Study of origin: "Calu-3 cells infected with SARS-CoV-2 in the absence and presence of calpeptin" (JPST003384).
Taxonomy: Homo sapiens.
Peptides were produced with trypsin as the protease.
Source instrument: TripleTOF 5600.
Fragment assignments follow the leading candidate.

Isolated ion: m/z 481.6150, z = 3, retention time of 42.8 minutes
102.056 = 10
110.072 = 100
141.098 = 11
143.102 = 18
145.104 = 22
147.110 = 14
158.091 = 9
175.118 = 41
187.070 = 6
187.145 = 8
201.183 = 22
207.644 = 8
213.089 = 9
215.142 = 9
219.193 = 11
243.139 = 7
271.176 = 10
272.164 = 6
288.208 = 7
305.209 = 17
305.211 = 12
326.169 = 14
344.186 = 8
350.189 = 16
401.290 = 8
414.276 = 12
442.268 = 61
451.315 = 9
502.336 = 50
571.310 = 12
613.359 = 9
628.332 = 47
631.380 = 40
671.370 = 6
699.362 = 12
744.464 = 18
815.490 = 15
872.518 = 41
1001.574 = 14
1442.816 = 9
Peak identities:
- 175.12: y1 +R
- 288.21: y2 +L
- 401.29: y3 +L
- 502.34: y4 +T
- 631.38: y5 +E
- 744.46: y6 +L
- 815.49: y7 +A
- 872.52: y8 +G
- 1001.57: y9 +E
- 442.27: b1 +(itraq8)-H
- 571.31: b2 +E
- 628.33: b3 +G
- 699.36: b4 +A
- 350.19: b4++
- 158.09: y1-NH3
- 271.18: y2-NH3
- 613.36: y5-H2O
- 414.28: a1
- 1442.82: precursor
- 187.07: EG internal
- 110.07: imm(H)
- 305.21: intact tag
Sequence: (itraq8)-HEGALETLLR (99%)
Formula: C56[13C]7H107N18[15N]O19; Calculated mass: 1441.8196 Da; Precursor error: +2.5 ppm; Matched intensity: 72%; Bond coverage: 9 of 9; Protein: Programmed cell death 6-interacting protein (PDCD6IP, Q8WUM4); Position in protein: 61-70; Organism: Homo sapiens; Measured neutral mass: 1441.823 Da; Residues the ladder does not order: none